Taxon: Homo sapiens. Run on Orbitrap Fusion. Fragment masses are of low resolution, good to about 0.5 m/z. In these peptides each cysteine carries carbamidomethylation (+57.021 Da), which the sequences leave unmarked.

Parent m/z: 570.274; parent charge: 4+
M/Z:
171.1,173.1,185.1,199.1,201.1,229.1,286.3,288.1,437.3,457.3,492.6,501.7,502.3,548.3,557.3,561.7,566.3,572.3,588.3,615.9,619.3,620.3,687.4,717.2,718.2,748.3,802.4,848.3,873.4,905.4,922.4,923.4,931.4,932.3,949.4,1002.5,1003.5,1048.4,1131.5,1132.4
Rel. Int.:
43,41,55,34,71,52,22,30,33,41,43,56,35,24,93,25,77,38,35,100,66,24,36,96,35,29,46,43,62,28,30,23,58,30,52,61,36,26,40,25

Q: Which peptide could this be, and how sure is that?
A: YR[Label:13C(6)15N(4)]EEEMTVVEEADDDK[Label:13C(6)15N(2)]K[Label:13C(6)15N(2)]R[Label:13C(6)15N(4)]
Certainty: 99%
Other possibilities: nothing close

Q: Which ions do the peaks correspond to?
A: {"y1": 185.1, "y3": 457.3, "y3^2": 229.1, "y4": 572.3, "y5": 687.4, "y6": 802.4, "y7": 873.4, "y7^2": 437.3, "y8": 1002.5, "y8^2": 501.7, "y9": 1131.5, "y9^2": 566.3, "y10^2": 615.9, "b4": 588.3, "b5": 717.2, "b6": 848.3, "b7": 949.4, "b8": 1048.4, "b7-18": 931.4, "b5 isotope": 718.2, "b7-18 isotope": 932.3, "y8 isotope": 1003.5, "y9 isotope": 1132.4}

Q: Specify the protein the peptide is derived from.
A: Beta-catenin-like protein 1 (CTNNBL1, Q8WYA6), residues 41 to 58.